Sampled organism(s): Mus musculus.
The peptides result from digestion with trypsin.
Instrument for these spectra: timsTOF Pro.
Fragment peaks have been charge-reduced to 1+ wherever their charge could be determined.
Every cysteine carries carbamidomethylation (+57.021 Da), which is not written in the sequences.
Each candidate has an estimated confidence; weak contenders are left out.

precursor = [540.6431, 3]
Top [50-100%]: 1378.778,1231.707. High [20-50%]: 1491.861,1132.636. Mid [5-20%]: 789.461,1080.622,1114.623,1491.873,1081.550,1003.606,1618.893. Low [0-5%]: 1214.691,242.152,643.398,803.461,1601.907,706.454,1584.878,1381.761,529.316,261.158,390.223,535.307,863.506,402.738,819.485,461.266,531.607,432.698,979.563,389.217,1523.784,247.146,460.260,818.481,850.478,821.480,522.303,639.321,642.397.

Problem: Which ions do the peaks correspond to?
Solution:
* 242.152 = b3
* 247.146 = int(FV)
* 389.217 = b4
* 460.260 = y10³⁺
* 529.316 = y4
* 642.397 = y5
* 789.461 = y6
* 1003.606 = y7
* 1114.623 = y8-H2O
* 1132.636 = y8
* 1214.691 = y9-NH3
* 1231.707 = y9
* 1378.778 = y10
* 1491.861 = y11

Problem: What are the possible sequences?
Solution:
1) GALFVEK(+86.04)FIEKPR (probable)